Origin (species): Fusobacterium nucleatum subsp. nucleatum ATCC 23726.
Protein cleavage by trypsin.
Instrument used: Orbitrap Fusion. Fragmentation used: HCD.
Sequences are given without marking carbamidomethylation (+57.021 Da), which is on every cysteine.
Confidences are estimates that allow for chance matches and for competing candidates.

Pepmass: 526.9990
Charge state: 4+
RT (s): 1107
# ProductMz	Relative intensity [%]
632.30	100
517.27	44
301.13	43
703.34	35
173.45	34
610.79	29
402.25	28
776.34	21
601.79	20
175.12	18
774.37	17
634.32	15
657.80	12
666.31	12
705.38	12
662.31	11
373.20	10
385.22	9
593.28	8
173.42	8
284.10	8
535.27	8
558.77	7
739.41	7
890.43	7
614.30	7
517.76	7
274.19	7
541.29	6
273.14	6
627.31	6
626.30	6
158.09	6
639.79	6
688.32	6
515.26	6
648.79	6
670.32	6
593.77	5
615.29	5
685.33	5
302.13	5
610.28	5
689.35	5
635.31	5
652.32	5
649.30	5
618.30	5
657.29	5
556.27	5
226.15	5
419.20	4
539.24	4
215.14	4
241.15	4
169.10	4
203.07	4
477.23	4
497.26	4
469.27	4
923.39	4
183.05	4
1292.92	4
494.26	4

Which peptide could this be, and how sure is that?
YHTLM(+15.99)NPKDSQAADDQVR
Probability correct: 99%

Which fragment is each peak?
y1 (175.12), y2 (274.19), y3 (402.25), y4 (517.27), y5 (632.30), y6 (703.34), y7 (774.37), b2 (301.13), b4 (515.26), b5 (662.31), b6 (776.34), b9++ (558.77), b11++ (666.31), y1-NH3 (158.09), y3-NH3 (385.22), y5-H2O (614.30), y6-H2O (685.33), b4-H2O (497.26), b10-H2O++ (593.28), b10-NH3++ (593.77), b11-H2O++ (657.29), b11-NH3++ (657.80), a2 (273.14), internal DS (203.07), internal TL (215.14), internal PK (226.15), internal PKDSQA (627.31)

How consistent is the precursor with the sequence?
Taking 526.9984 as the calculated m/z, the error equals +1.2 ppm.

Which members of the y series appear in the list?
y1, y2, y3, y4, y5, y6 and y7.

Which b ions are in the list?
b2, b4, b5, b6, b9 and b11.

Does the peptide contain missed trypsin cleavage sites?
1, C-terminal to K8.